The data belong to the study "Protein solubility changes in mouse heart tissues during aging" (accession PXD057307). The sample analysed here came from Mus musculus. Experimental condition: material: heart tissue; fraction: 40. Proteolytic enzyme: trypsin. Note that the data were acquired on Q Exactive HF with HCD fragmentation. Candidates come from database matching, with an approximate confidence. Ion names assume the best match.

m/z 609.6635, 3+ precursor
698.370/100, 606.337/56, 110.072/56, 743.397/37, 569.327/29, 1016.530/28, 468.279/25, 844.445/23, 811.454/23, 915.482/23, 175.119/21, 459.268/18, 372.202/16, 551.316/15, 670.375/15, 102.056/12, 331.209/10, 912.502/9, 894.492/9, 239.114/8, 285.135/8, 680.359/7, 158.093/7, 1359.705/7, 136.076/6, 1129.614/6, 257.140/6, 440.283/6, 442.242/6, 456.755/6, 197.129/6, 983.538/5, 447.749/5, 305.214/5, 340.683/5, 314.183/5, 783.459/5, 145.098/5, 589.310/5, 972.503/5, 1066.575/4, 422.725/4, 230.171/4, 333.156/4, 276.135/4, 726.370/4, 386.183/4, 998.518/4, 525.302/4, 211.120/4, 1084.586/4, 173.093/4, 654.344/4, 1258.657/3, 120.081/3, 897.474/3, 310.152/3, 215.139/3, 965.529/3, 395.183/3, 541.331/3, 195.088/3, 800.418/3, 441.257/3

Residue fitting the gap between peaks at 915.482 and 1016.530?
They sit 101.048 apart, and that matches threonine (T) (residue mass 101.048).

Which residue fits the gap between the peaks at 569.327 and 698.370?
Peak-to-peak difference 129.043; matches glutamate (E), residue mass 129.043.

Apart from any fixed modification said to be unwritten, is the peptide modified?
Yes. Modification list: a TMTpro tag on the N-terminus.

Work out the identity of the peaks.
698.370: b3; 606.337: y5; 110.072: H immonium; 743.397: y6; 569.327: b2; 1016.530: y9; 468.279: b1; 844.445: y7; 811.454: b4; 915.482: y8; 175.119: y1; 459.268: y4; 372.202: y6 2+; 551.316: b2-H2O; 670.375: a3; 102.056: E immonium; 331.209: y3; 912.502: b5; 894.492: b5-H2O; 239.114: TH internal; 285.135: HF internal; 680.359: y12 2+; 158.093: y1-NH3; 1359.705: y12; 136.076: Y immonium; 1129.614: y10; 257.140: HF-CO internal; 440.283: a1; 442.242: y4-NH3; 197.129: IT-H2O internal; 983.538: b6; 305.214: cleaved tag; 314.183: y3-NH3; 783.459: a4; 145.098: TA-CO internal; 589.310: y5-NH3; 1066.575: b7-H2O; 422.725: y7 2+; 333.156: FQG internal; 276.135: FQ internal; 726.370: y6-NH3; 386.183: THF internal; 998.518: y9-H2O; 211.120: TH-CO internal; 1084.586: b7; 173.093: TA internal; 1258.657: y11; 120.081: F immonium; 897.474: y8-H2O; 310.152: ATH internal; 215.139: IT internal; 965.529: b6-H2O; 541.331: a2; 441.257: y4-H2O

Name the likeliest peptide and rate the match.
[TMTpro]-YTEITATHFQGVR [99%]

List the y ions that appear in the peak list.
y1, y3, y4, y5, y6, y7, y8, y9, y10, y11 and y12.